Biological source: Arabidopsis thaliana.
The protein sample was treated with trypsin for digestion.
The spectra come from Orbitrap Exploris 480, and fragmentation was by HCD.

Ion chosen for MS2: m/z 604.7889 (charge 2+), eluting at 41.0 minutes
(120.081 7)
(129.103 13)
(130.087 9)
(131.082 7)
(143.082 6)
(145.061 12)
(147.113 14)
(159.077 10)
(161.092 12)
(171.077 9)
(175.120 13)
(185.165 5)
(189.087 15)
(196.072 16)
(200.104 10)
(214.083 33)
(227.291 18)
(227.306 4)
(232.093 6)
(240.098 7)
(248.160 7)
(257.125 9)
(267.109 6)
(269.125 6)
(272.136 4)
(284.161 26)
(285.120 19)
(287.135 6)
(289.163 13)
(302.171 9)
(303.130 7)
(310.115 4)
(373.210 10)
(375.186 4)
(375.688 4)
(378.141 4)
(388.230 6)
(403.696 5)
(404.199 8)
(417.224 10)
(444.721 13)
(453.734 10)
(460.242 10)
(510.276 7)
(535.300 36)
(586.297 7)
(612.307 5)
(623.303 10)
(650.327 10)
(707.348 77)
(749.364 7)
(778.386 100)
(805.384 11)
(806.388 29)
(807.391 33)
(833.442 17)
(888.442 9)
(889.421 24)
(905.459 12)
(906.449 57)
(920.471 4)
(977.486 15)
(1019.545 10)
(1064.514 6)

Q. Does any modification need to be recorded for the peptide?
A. No, none to report.

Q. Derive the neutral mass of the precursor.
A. 1207.563 Da, i.e. (m/z − 1.00728) × 2.

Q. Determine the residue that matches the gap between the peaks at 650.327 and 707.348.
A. The gap equals 57.021 and corresponds to glycine (G), which has a residue mass of 57.021.

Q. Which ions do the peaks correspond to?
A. [(175.12, "y1 +R"), (289.16, "y2 +N"), (388.23, "y3 +V"), (535.30, "y4 +F"), (650.33, "y5 +D"), (707.35, "y6 +G"), (778.39, "y7 +A"), (906.45, "y8 +Q"), (977.49, "y9 +A"), (1064.51, "y10 +S"), (145.06, "b2 +GS"), (232.09, "b3 +S"), (303.13, "b4 +A"), (272.14, "y2-17"), (888.44, "y8-18"), (889.42, "y8-17"), (444.72, "y8-18^2"), (214.08, "b3-18"), (285.12, "b4-18"), (131.08, "int(SA-28)"), (159.08, "int(SA)"), (200.10, "int(AQ)"), (257.13, "int(QAG)"), (269.13, "int(SAQ-18)"), (287.14, "int(SAQ)"), (120.08, "imm F")]

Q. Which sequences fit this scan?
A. {"GSSAQAGDFVNR": "confident"}

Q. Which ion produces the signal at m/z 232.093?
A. The m/z 232.093 peak is b3, meaning the first 3 residues (GSS), charge 1+.

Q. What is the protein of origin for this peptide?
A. Peptidyl-prolyl cis-trans isomerase CYP95 (CYP95, Q8RWY7), residues 70 to 81 (other genes whose proteins hold it: 2).

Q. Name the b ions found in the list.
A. b2, b3 and b4.

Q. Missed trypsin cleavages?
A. Count: 0.